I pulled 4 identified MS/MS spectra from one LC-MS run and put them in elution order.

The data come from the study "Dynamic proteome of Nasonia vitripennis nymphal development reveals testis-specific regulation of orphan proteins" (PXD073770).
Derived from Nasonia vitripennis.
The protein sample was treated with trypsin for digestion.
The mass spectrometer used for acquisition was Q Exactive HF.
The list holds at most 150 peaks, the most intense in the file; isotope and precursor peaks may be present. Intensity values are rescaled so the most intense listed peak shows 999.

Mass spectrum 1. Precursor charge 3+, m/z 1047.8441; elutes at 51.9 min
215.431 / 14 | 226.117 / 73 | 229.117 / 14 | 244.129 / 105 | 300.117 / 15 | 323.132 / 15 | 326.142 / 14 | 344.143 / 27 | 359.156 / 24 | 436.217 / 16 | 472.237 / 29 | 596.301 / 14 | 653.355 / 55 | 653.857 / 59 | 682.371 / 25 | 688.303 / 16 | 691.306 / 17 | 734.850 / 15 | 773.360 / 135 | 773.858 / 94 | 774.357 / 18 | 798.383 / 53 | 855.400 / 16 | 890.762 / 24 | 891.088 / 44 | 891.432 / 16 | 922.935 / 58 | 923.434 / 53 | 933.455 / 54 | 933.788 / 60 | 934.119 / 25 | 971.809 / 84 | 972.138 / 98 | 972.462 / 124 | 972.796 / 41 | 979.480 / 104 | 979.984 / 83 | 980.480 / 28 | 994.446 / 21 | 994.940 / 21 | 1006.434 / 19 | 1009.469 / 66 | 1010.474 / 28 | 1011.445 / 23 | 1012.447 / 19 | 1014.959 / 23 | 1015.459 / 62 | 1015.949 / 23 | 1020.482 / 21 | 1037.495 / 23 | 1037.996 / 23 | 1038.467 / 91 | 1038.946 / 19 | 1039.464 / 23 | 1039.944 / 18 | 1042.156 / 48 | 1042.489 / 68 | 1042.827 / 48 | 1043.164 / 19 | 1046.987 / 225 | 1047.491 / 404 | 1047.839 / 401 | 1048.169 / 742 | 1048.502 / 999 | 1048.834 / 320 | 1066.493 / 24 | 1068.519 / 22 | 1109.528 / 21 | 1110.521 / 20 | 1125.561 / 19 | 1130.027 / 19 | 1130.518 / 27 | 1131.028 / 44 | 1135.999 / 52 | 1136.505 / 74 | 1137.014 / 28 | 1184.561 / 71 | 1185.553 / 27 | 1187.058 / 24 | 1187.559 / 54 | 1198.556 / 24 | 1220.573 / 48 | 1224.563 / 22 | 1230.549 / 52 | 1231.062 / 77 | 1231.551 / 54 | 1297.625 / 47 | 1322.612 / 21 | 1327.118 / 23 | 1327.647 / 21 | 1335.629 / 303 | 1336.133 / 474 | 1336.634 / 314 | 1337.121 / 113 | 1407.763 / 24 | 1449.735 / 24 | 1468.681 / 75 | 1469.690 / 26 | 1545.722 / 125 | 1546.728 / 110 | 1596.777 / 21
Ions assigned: y(10) 798.383 | y(11) +G 855.400 | y(13) +PG 1009.469 | y(14) +G 1066.493 | y(16) +PG 1220.573 | y(21) 1545.722 | y(21)^2+ 773.360 | y(24)^2+ +GNK 922.935 | y(25)^2+ +L 979.480 | y(27)^2+ +WD 1130.027 | y(28)^2+ +N 1187.058 | y(29)^2+ +S 1230.549 | y(31)^2+ +PL 1335.629 | y(32)^3+ +K 933.455 | b(2) +LD 229.117 | b(3) +D 344.143 | b(4) +K 472.237 | b(6) +PL 682.371 | b(10) 1184.561 | b(11) +L 1297.625 | b(13) +GN 1468.681 | b(13)^2+ 734.850 | b(14) +K 1596.777 | y(31)-17^2+ 1327.118 | prec-17^3+ 1042.156 | prec^3+ 1047.839 | internal-DK 244.129 | internal-PGGGG 326.142 | internal-DDK 359.156 | y(21)^2+ iso1 773.858 | y(21)^2+ iso2 774.357 | y(24)^2+ iso1 923.434 | y(32)^3+ iso1 933.788 | y(32)^3+ iso2 934.119 | y(25)^2+ iso1 979.984 | y(25)^2+ iso2 980.480 | y(13) iso1 1010.474 | prec-17^3+ iso1 1042.489 | prec-17^3+ iso2 1042.827 | prec-17^3+ iso3 1043.164 | prec^3+ iso1 1048.169 | prec^3+ iso2 1048.502 | prec^3+ iso3 1048.834 | y(28)^2+ iso1 1187.559 | y(31)^2+ iso1 1336.133 | y(31)^2+ iso2 1336.634 | b(13) iso1 1469.690 | y(21) iso1 1546.728
Shortlist:
  LDDKPLSNWDLGNKPGGGGPGGPGGPGGSGGPGGR (0.90)
Mass error: +2.6 ppm

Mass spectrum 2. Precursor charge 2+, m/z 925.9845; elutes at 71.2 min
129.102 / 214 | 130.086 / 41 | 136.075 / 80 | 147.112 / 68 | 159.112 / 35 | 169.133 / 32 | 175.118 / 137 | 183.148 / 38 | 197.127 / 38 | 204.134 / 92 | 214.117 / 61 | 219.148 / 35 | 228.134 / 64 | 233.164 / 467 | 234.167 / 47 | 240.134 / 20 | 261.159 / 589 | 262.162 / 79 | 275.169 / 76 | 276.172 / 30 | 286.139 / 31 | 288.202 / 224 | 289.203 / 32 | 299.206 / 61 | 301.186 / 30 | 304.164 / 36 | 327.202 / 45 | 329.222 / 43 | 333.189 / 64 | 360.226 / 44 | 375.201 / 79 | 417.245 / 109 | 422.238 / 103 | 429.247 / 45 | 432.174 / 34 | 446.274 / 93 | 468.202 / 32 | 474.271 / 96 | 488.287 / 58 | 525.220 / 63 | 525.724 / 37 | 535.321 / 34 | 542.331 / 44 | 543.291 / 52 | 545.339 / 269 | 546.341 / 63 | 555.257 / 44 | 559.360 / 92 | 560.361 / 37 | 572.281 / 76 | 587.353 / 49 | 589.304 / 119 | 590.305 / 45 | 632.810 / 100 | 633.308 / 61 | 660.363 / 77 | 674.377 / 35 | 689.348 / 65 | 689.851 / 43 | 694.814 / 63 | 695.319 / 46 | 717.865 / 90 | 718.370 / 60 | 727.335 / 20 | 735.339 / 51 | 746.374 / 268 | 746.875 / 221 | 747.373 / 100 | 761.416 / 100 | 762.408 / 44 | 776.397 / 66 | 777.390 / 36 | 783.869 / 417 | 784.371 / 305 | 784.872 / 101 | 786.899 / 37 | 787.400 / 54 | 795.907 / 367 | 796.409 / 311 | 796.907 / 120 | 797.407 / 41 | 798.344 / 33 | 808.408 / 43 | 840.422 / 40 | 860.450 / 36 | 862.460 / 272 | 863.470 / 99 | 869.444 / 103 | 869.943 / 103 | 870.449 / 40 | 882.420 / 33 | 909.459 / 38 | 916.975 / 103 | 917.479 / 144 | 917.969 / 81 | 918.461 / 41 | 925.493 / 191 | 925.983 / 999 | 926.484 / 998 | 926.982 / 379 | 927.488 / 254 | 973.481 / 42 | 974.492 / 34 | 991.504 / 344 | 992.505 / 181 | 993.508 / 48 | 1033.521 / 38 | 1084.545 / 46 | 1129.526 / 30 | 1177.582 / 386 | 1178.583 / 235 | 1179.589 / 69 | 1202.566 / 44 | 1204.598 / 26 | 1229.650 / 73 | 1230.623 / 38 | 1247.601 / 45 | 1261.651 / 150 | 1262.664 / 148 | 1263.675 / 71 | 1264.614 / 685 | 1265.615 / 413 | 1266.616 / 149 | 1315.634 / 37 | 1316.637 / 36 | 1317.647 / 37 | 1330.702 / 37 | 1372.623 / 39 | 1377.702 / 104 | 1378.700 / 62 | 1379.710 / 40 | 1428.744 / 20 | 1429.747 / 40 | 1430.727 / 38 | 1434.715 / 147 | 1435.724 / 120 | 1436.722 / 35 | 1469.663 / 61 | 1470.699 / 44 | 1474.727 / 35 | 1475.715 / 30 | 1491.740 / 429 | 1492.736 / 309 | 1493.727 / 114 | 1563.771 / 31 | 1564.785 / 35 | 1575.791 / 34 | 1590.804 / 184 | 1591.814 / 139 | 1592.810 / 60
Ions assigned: y(1) +R 175.118 | y(2) +L 288.202 | y(4) +KE 545.339 | y(5) +D 660.363 | y(6) +T 761.416 | y(7) +T 862.460 | y(8) +E 991.504 | y(9) +W 1177.582 | y(10) +S 1264.614 | y(10)^2+ 632.810 | y(11) +L 1377.702 | y(11)^2+ 689.348 | y(13) +GG 1491.740 | y(13)^2+ 746.374 | y(14) +V 1590.804 | y(14)^2+ 795.907 | y(15)^2+ +F 869.444 | b(2) +LF 261.159 | b(3) +V 360.226 | b(4) +G 417.245 | b(5) +G 474.271 | b(6) +L 587.353 | b(13) 1434.715 | b(13)^2+ 717.865 | b(14) +E 1563.771 | y(13)-17 1474.727 | y(14)-18^2+ 786.899 | y(14)-17^2+ 787.400 | a(2) 233.164 | a(5) 446.274 | a(6) 559.360 | prec-18^2+ 916.975 | prec-17^2+ 917.479 | prec^2+ 925.983 | internal-VGG 214.117 | internal-GGL 228.134 | internal-FVG 304.164 | internal-VGGL 327.202 | a(2) iso1 234.167 | b(2) iso1 262.162 | y(2) iso1 289.203 | y(4) iso1 546.341 | a(6) iso1 560.361 | y(10)^2+ iso1 633.308 | y(11)^2+ iso1 689.851 | b(13)^2+ iso1 718.370 | y(13)^2+ iso1 746.875 | y(13)^2+ iso2 747.373 | y(14)^2+ iso1 796.409 | y(14)^2+ iso2 796.907 | y(14)^2+ iso3 797.407 | y(7) iso1 863.470 | y(15)^2+ iso1 869.943 | y(15)^2+ iso2 870.449 | prec^2+ iso1 926.484 | prec^2+ iso2 926.982 | prec^2+ iso3 927.488 | y(8) iso1 992.505 | y(8) iso2 993.508 | y(9) iso1 1178.583 | y(9) iso2 1179.589 | y(10) iso1 1265.615 | y(10) iso2 1266.616 | y(11) iso1 1378.700 | y(11) iso2 1379.710 | b(13) iso1 1435.724 | b(13) iso2 1436.722 | y(13) iso1 1492.736 | y(13) iso2 1493.727 | b(14) iso1 1564.785 | y(14) iso1 1591.814 | y(14) iso2 1592.810
Shortlist:
  LFVGGLSWETTDKELR (0.99)
Mass error: -1.6 ppm
From protein: RRM domain-containing protein (100120768, A0A7M7LRB5)
Protein's organism: Nasonia vitripennis

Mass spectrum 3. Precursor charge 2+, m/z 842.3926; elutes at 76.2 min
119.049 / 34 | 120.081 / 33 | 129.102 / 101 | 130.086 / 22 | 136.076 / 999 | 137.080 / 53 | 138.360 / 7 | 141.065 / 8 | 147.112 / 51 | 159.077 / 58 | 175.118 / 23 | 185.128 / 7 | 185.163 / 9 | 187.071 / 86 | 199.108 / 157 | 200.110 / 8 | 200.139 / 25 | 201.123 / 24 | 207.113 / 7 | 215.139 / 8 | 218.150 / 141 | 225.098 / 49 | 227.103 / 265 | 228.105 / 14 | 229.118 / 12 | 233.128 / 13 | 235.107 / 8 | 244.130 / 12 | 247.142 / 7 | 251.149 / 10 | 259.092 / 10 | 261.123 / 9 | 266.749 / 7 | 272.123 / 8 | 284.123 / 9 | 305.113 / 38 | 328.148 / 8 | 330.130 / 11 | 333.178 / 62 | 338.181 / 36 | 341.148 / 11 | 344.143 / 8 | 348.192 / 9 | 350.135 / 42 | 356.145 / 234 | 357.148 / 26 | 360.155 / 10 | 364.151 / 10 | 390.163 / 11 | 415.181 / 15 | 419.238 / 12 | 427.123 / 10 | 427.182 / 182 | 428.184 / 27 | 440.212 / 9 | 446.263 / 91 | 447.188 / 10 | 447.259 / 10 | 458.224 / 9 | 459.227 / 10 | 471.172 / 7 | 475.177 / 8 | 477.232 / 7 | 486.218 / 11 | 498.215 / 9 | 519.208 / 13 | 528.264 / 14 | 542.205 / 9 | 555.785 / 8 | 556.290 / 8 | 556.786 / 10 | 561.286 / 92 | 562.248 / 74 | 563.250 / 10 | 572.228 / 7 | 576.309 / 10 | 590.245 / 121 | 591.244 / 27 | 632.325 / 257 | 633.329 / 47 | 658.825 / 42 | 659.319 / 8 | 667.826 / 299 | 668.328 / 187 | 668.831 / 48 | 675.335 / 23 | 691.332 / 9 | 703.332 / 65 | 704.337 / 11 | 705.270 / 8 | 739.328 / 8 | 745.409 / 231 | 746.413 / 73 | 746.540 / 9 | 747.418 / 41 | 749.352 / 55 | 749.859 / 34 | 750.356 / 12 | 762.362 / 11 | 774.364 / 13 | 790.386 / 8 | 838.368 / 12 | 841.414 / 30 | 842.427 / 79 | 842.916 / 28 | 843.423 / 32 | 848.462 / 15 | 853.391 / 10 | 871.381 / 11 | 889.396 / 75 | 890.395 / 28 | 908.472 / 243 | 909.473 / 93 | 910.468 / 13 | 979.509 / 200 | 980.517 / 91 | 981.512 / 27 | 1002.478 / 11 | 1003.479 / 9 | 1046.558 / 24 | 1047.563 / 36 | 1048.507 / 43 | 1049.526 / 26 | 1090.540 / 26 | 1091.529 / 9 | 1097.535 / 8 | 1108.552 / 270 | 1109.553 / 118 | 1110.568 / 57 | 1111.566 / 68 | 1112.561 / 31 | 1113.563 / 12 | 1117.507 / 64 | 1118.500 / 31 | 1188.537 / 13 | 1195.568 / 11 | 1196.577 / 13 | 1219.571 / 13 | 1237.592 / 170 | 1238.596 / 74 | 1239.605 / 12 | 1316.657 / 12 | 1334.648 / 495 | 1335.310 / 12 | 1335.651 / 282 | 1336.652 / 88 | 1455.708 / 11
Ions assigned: y(1) +K 147.112 | y(2) +A 218.150 | y(3) +D 333.178 | y(4) +L 446.263 | y(5) +D 561.286 | y(6) +A 632.325 | y(7) +I 745.409 | y(8) +Y 908.472 | y(9) +A 979.509 | y(10) +E 1108.552 | y(11) +E 1237.592 | y(12) +P 1334.648 | y(12)^2+ 667.826 | y(13)^2+ +Y 749.352 | b(2) +DA 187.071 | b(3) +Y 350.135 | b(4) +P 447.188 | b(6) +EE 705.270 | y(1)-18 129.102 | y(1)-17 130.086 | y(2)-18 200.139 | y(2)-17 201.123 | y(10)-18 1090.540 | y(10)-17 1091.529 | y(12)-18^2+ 658.825 | y(12)-17^2+ 659.319 | a(2) 159.077 | internal-IA 185.128 | internal-PE-28 199.108 | internal-AY-28 207.113 | internal-PE 227.103 | internal-DL 229.118 | internal-YP-28 233.128 | internal-AY 235.107 | internal-EE 259.092 | internal-YP 261.123 | internal-EEA 330.130 | internal-DLD 344.143 | internal-AYI 348.192 | internal-PEE 356.145 | internal-EAY 364.151 | internal-YPE 390.163 | internal-ADLD 415.181 | internal-PEEA 427.182 | internal-EAYI 477.232 | internal-YPEE 519.208 | internal-PEEAY 590.245 | internal-PEEAYI 703.332 | Y immonium 136.076 | Y immonium iso1 137.080 | internal-PE-28 iso1 200.110 | internal-PE iso1 228.105 | internal-PEE iso1 357.148 | internal-PEEA iso1 428.184 | internal-PEEAY iso1 591.244 | y(6) iso1 633.329 | y(12)^2+ iso1 668.328 | y(12)^2+ iso2 668.831 | internal-PEEAYI iso1 704.337 | y(7) iso1 746.413 | y(7) iso2 747.418 | y(13)^2+ iso1 749.859 | y(13)^2+ iso2 750.356 | y(8) iso1 909.473 | y(9) iso1 980.517 | y(9) iso2 981.512 | y(10) iso1 1109.553 | y(11) iso1 1238.596 | y(11) iso2 1239.605 | y(12) iso1 1335.651 | y(12) iso2 1336.652
Shortlist:
  DAYPEEAYIADLDAK (0.99)
Mass error: +1.8 ppm
From protein: ATP-citrate synthase (100119651, A0A7M7H182)
Protein's organism: Nasonia vitripennis

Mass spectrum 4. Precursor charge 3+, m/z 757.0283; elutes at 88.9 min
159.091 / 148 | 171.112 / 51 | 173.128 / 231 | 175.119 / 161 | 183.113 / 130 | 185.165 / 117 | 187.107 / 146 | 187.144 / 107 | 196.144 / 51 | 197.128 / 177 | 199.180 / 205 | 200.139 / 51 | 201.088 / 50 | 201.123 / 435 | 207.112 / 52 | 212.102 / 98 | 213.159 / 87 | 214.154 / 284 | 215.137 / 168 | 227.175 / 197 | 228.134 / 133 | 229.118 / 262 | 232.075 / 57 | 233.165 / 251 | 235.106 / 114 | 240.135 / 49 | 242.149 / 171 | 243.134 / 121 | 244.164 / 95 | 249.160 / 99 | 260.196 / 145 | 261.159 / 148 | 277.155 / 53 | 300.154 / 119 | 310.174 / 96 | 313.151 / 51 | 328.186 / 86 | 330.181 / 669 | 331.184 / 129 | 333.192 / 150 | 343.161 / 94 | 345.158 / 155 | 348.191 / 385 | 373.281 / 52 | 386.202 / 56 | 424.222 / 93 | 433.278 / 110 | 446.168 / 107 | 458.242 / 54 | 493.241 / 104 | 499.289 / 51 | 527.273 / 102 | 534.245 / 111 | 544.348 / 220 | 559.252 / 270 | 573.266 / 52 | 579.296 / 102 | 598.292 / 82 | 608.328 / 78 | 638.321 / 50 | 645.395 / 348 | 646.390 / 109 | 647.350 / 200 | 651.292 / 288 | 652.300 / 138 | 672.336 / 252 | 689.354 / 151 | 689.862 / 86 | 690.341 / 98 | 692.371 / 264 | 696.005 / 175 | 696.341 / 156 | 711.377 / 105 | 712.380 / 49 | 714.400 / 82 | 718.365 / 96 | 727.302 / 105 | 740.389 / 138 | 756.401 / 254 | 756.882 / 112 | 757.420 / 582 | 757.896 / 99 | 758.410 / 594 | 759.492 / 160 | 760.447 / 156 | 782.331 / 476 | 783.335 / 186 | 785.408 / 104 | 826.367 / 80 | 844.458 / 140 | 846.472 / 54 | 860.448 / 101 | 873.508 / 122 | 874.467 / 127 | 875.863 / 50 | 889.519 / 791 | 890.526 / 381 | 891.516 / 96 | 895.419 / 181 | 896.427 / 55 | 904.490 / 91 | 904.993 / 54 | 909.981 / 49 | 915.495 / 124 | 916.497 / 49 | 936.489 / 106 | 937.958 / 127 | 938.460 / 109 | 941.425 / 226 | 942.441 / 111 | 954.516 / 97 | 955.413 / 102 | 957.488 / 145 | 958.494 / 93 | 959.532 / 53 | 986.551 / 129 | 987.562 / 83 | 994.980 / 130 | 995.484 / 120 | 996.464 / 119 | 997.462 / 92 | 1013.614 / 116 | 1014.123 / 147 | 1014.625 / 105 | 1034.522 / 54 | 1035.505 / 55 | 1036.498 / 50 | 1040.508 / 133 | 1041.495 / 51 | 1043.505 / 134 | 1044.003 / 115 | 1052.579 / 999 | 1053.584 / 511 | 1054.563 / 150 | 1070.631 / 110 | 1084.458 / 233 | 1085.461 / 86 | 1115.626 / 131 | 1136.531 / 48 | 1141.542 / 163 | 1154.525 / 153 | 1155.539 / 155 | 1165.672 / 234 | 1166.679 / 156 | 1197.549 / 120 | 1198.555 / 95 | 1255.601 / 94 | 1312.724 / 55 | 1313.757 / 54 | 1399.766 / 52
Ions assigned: y(2) +WK 333.192 | y(5) +SC(+57.02)A 651.292 | y(6) +M 782.331 | y(7) +L 895.419 | y(8) +T 996.464 | y(10) +TG 1154.525 | b(2) +ID 229.118 | b(3) +V 328.186 | b(5) +C(+57.02)A 559.252 | b(6) +I 672.336 | y(10)-18 1136.531 | b(3)-18 310.174 | a(2) 201.123 | W immonium 159.091 | y(5) iso1 652.300 | y(6) iso1 783.335 | y(7) iso1 896.427 | y(8) iso1 997.462
Shortlist:
  IDVC(+57.02)AILNDTTGTLMSC(+57.02)AWK (0.99)
Mass error: +1.9 ppm
Probably mixed in: LSFLYMITGNLIK (2+, m/z 756.93): y(2) 260.196 | b(3) 348.191 | y(3) 373.281 | y(5) 544.348 | y(6) 645.395 | y(8) 889.519 | y(9) 1052.579 | y(11) 1312.724 | y(12) 1399.766